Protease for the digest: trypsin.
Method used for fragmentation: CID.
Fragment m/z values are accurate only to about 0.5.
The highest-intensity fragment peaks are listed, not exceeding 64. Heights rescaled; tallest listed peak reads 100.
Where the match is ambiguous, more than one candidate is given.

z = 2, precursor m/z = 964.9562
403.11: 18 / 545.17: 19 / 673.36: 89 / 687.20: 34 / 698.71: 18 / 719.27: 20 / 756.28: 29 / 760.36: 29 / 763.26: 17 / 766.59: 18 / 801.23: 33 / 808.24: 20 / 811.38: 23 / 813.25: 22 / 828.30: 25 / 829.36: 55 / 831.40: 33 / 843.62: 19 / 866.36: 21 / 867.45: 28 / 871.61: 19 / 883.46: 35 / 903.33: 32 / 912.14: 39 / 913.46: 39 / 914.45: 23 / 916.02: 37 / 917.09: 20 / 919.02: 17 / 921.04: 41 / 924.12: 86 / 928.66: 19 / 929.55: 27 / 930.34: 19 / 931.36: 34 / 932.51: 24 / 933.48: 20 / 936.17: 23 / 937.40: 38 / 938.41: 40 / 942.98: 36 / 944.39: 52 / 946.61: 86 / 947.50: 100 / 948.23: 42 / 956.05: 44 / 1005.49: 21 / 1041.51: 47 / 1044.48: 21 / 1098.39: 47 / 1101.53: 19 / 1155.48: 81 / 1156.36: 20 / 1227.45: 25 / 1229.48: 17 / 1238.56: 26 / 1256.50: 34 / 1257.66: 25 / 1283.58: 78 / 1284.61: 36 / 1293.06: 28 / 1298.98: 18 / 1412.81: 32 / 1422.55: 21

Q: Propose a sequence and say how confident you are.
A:
1. SSVSGVEGAGGPDGVGAGAGAGGR (0.99)

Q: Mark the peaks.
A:
545.17: y7
673.36: y9
756.28: b9-H2O
811.38: y11-H2O
813.25: b10-H2O
828.30: y21^2
829.36: y11
831.40: b10
944.39: y12
956.05: parent-H2O^2
1041.51: y13
1098.39: y14
1155.48: y15
1156.36: y15 M+1
1238.56: b15-H2O
1256.50: b15
1257.66: b15 M+1
1283.58: y17
1284.61: y17 M+1

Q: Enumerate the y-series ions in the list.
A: y7, y9, y11, y12, y13, y14, y15, y17 and y21.

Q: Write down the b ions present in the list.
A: b10 and b15.

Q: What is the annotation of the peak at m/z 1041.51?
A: You are looking at y13 at m/z 1041.51, which corresponds to the last 13 residues (PDGVGAGAGAGGR), charge 1+.